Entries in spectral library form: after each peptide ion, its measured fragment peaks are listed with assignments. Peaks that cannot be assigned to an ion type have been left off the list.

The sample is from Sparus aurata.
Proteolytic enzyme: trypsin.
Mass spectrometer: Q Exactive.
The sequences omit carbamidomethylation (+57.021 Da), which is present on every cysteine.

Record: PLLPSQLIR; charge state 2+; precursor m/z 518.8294
(84.044, 7.8) (immonium Q-17)
(86.097, 70.1) (immonium L/I)
(101.071, 5.8) (immonium Q)
(175.118, 18.2) (y1)
(183.148, 77.7) (a2)
(211.143, 100.0) (b2)
(324.226, 11.1) (b3)
(357.216, 11.6) (y6(2+))
(426.232, 4.1) (internal LPSQ)
(616.373, 4.9) (y5)
(713.425, 91.4) (y6)
(826.509, 26.0) (y7)
(939.591, 8.1) (y8)
Estimated confidence: secure, 99%

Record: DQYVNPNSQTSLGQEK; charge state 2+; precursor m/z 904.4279
(129.101, 9.3) (y1-18)
(136.075, 17.9) (immonium Y)
(226.080, 8.2) (b2-18)
(227.064, 5.3) (b2-17)
(235.143, 10.2) (internal YV-28)
(244.091, 100.0) (b2)
(263.137, 5.7) (internal YV)
(377.180, 5.8) (internal YVN)
(407.153, 41.9) (b3)
(461.233, 11.0) (y4)
(661.351, 10.0) (y6)
(762.395, 11.1) (y7)
(977.479, 9.3) (y9)
(1091.521, 8.3) (y10)
(1188.577, 50.1) (y11)
(1302.622, 23.0) (y12)
(1401.680, 9.0) (y13)
Estimated confidence: secure, 99%